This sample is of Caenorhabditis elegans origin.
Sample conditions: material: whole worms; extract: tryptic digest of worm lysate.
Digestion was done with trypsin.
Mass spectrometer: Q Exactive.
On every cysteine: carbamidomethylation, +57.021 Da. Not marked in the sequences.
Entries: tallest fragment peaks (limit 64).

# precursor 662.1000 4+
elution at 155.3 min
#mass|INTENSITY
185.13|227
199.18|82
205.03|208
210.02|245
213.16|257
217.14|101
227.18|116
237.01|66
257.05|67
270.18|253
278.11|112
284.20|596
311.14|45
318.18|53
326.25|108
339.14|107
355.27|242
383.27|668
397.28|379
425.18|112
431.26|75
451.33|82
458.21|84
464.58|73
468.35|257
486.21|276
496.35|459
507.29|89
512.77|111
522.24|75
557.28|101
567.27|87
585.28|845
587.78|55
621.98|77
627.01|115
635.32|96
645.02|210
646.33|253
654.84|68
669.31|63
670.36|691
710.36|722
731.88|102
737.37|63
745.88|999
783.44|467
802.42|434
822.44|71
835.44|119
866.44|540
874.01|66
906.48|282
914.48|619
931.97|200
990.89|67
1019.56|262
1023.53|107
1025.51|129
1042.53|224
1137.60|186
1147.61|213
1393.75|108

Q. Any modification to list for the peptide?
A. Negative.

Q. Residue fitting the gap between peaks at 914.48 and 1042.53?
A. The residue matching the gap of 128.05 is glutamine (Q), residue mass 128.06.

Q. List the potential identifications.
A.
* GSGHFVPLDRPQQALQMIYNFVK | 99%

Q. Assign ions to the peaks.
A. [(185.13, "internal AL"), (278.11, "internal YN"), (311.14, "a4"), (339.14, "b4"), (425.18, "internal YNF"), (458.21, "a5"), (486.21, "b5"), (507.29, "y4"), (522.24, "internal MIYN"), (557.28, "a6"), (567.27, "b6-18"), (585.28, "b6"), (646.33, "b12^2"), (670.36, "y5"), (710.36, "b13^2"), (737.37, "b14-17^2"), (745.88, "b14^2"), (783.44, "y6"), (802.42, "b15^2"), (866.44, "b16^2"), (914.48, "y7"), (931.97, "b17^2"), (1025.51, "y8-17"), (1042.53, "y8")]

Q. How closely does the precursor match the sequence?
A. The error is +4.7 ppm relative to the theoretical m/z of 662.0969.

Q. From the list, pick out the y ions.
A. y4, y5, y6, y7 and y8.

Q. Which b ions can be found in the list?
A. b4, b5, b6, b12, b13, b14, b15, b16 and b17.